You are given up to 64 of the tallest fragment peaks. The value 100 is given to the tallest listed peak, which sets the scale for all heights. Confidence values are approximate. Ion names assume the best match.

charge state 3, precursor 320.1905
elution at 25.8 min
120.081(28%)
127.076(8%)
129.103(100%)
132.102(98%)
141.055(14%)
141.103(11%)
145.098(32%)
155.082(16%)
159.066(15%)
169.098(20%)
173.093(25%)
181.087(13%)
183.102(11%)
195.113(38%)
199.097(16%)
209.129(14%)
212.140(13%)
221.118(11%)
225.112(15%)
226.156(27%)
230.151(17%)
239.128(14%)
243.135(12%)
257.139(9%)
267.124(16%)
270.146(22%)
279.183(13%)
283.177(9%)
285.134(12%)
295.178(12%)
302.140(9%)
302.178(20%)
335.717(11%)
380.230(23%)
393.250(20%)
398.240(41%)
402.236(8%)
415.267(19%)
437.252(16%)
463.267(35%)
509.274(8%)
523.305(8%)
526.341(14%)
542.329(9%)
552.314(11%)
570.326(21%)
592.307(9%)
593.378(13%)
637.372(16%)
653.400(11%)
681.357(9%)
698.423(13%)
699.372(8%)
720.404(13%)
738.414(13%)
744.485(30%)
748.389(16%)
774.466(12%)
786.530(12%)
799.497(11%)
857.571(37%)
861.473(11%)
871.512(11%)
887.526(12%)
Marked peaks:
| m/z | ion |
|---|---|
| 132.10 | y1 |
| 226.16 | b2 |
| 398.24 | b4 |
| 526.34 | b5 |
| 698.42 | b7 |
| 243.14 | y2-H2O |
| 209.13 | b2-NH3 |
| 279.18 | b3-H2O |
| 380.23 | b4-H2O |
| 270.15 | int. PAT |
| 402.24 | int. ATKT |
| 570.33 | int. PATKTA |
Putative peptide: KPATKTAEL
Reliability: very high, 99%
Mods: none
Theoretical neutral mass: 957.5495 Da
Precursor error: +0.2 ppm
Matched intensity: 26%
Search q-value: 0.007
Protein: Protein SON (SON, P18583)
Organism: Homo sapiens
Precursor neutral mass: 957.550 Da
Residues the ladder does not order: K1-P2, A3-T4, T6-A7

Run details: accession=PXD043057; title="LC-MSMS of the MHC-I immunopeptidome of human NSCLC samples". The sample analysed here came from Homo sapiens. The sample: material: lung tumor tissue; clinical group: non-small cell lung carcinoma; extract: MHC class I immunoprecipitation (W6/32), eluted peptides. There was no protease digestion in this experiment. Analysis was carried out on orbitrap.